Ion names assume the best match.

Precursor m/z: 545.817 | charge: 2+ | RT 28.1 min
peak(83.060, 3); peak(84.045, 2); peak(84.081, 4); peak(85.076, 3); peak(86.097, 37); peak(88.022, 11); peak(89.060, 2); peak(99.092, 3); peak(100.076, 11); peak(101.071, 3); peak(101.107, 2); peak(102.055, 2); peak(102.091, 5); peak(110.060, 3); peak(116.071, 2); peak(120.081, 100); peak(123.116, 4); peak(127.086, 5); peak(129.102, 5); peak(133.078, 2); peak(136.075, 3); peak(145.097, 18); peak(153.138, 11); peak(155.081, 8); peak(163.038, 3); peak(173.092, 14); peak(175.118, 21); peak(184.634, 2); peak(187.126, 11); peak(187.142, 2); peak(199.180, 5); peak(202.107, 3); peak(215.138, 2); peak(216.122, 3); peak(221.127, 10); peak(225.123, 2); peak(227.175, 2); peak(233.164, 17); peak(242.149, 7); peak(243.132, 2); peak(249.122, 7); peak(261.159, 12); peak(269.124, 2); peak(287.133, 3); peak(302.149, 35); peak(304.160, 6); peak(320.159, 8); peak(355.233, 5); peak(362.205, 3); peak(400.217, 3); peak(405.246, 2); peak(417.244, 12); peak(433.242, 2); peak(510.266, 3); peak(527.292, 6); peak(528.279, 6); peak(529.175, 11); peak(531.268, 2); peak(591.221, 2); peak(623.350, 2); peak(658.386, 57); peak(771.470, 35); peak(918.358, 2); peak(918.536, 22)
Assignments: [(120.081, "immonium F"), (658.386, "y5"), (86.097, "immonium L/I"), (771.470, "y6"), (302.149, "b3-H2O"), (918.536, "y7"), (175.118, "y1"), (145.097, "a2"), (233.164, "int(FL-CO)"), (173.092, "b2"), (261.159, "int(FL)"), (417.244, "y3"), (221.127, "int(TF-CO)"), (320.159, "b3"), (155.081, "b2-H2O"), (249.122, "int(TF)"), (242.149, "int(IQ)"), (304.160, "y2"), (528.279, "y4-NH3"), (527.292, "y4-H2O"), (199.180, "int(LI-CO)"), (355.233, "int(LIQ)"), (287.133, "y2-NH3"), (101.071, "immonium Q"), (400.217, "y3-NH3"), (362.205, "int(TFL)"), (433.242, "b4"), (102.055, "immonium E"), (243.132, "int(LE)"), (215.138, "int(LE-CO)"), (84.045, "immonium E-H2O"), (405.246, "a4"), (227.175, "int(LI)"), (225.123, "int(LE-H2O)")]
Proposed sequence: ATFLIQLER (firm, 99%)
Modified residues: none; Elemental formula: C50H83N13O14; Monoisotopic mass: 1089.6182 Da; Matched intensity: 79%; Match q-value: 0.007; Protein: Multidrug resistance-associated protein 1 (ABCC1, P33527); Order taken from the database: A1-T2, I5-Q6

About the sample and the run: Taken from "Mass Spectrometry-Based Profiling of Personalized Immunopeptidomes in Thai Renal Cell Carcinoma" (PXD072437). The biological source of the sample is Homo sapiens. Experimental condition: material: kidney tumour tissue; clinical group: renal cell carcinoma; extract: HLA class I immunopeptides (W6/32 immunoprecipitation); fraction: 6. Enzyme field: none; sample not digested. The mass spectrometer was Q Exactive HF.